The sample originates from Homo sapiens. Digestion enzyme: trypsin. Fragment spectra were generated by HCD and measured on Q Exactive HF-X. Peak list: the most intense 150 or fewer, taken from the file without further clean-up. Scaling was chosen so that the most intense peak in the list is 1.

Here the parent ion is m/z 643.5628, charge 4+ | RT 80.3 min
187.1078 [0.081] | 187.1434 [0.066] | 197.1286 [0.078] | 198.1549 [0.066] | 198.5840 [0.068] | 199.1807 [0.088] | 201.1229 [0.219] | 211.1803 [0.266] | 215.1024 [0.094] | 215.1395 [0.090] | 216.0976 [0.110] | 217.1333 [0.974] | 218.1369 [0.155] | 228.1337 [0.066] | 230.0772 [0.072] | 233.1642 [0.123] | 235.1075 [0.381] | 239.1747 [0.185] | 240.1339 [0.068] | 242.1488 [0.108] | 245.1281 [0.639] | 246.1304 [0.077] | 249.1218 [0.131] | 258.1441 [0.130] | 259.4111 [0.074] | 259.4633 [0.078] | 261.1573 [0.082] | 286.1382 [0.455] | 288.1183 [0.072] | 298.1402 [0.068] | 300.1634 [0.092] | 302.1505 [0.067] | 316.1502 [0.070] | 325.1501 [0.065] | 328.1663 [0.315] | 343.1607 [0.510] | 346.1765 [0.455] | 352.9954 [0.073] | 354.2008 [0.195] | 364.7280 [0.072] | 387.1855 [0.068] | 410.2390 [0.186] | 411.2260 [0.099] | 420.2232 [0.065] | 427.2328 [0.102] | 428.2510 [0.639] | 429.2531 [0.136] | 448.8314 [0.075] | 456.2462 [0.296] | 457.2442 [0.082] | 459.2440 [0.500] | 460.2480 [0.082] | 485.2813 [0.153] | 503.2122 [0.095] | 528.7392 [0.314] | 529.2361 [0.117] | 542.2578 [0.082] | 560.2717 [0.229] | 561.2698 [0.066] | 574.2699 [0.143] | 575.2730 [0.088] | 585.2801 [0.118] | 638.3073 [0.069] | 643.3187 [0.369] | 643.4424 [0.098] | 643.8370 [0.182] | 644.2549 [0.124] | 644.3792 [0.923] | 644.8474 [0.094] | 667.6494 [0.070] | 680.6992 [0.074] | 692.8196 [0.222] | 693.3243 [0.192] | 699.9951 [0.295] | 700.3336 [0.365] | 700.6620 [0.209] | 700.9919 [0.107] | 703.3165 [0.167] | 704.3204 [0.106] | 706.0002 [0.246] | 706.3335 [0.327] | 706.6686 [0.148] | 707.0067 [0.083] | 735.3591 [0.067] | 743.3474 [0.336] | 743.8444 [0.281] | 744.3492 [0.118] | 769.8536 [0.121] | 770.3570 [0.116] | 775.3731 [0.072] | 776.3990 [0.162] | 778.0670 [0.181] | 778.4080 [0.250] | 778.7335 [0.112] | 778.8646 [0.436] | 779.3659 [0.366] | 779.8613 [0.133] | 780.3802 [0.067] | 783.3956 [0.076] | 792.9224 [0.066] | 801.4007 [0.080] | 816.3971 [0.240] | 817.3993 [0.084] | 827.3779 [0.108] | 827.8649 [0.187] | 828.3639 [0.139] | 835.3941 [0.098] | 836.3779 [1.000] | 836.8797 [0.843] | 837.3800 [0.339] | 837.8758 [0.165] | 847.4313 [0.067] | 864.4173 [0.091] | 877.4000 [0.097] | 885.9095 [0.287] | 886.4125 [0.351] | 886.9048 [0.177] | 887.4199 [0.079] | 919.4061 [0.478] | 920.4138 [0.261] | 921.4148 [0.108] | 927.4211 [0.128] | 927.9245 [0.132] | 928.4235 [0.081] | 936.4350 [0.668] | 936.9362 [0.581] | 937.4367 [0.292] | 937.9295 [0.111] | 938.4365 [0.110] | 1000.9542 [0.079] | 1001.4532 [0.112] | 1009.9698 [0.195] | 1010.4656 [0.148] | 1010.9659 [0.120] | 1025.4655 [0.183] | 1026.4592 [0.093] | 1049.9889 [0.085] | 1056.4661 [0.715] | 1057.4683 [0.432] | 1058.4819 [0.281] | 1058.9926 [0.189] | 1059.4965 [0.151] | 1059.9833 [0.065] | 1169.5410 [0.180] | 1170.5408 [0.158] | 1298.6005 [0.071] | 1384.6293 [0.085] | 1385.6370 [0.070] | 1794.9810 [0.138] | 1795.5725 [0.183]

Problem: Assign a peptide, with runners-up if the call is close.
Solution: GLDGIPFTVDATSQIHCIEDFHR 0.99

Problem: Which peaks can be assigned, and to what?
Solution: y14++ (836.3779); int(PF-CO) (217.1333); y14++ 13C (836.8797); y8 (1056.4661); y16++ (936.4350); int(PF) (245.1281); a5 (428.2510); y16++ 13C (936.9362); b4 (343.1607); y3 (459.2440); y7 (919.4061); b3 (286.1382); int(PFT) (346.1765); y13++ (778.8646); y8 13C (1057.4683); y5+++ (235.1075); y13++ 13C (779.3659); y15++ 13C (886.4125); y14++ 13C2 (837.3800); y12++ (743.3474); y18+++ 13C (706.3335); int(PFT-H2O) (328.1663); y8++ (528.7392); b5 (456.2462); y16++ 13C2 (937.4367); y15++ (885.9095); y12++ 13C (743.8444); y7 13C (920.4138); y18+++ (706.0002); y6 (816.3971); int(PFTVD) (560.2717); y11++ (692.8196); int(TV) (201.1229); y17++ (1009.9698); y11++ 13C (693.3243); y14-NH3++ (827.8649); y9 (1169.5410); y5 (703.3165); y14++ 13C3 (837.8758); y9 13C (1170.5408); int(PF-CO) 13C (218.1369); y18+++ 13C2 (706.6686); y17++ 13C (1010.4656); y4 (574.2699); y14-NH3++ 13C (828.3639); a5 13C (429.2531); y13++ 13C2 (779.8613); y16-H2O++ 13C (927.9245); int(FT) (249.1218); a3 (258.1441); y16-H2O++ (927.4211); y13-H2O++ (769.8536); y17++ 13C2 (1010.9659); y12++ 13C2 (744.3492); y9++ (585.2801); y8++ 13C (529.2361); y13-H2O++ 13C (770.3570); y17-NH3++ (1001.4532); int(SQ) (216.0976); y7 13C2 (921.4148); int(QI) (242.1488); y14-H2O++ (827.3779); y5 13C (704.3204); y15-NH3++ (877.4000); int(VD) (215.1024); y4 13C (575.2730); y11 (1384.6293); y18-NH3++ (1049.9889); y6 13C (817.3993); y18+++ 13C3 (707.0067); y3 13C (460.2480); int(VD-CO) (187.1078); y16-H2O++ 13C2 (928.4235); b8 (801.4007); y17-H2O++ (1000.9542); int(PF) 13C (246.1304); b8-H2O (783.3956); int(DAT) (288.1183); int(TVD) (316.1502); y11 13C (1385.6370); int(TVD-H2O) (298.1402); int(TVDA) (387.1855); int(PFTVD) 13C (561.2698); b4-H2O (325.1501)

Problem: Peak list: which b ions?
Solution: b3, b4, b5 and b8.

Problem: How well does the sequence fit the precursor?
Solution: Compared with the calculated m/z (643.5629), the error amounts to -0.1 ppm.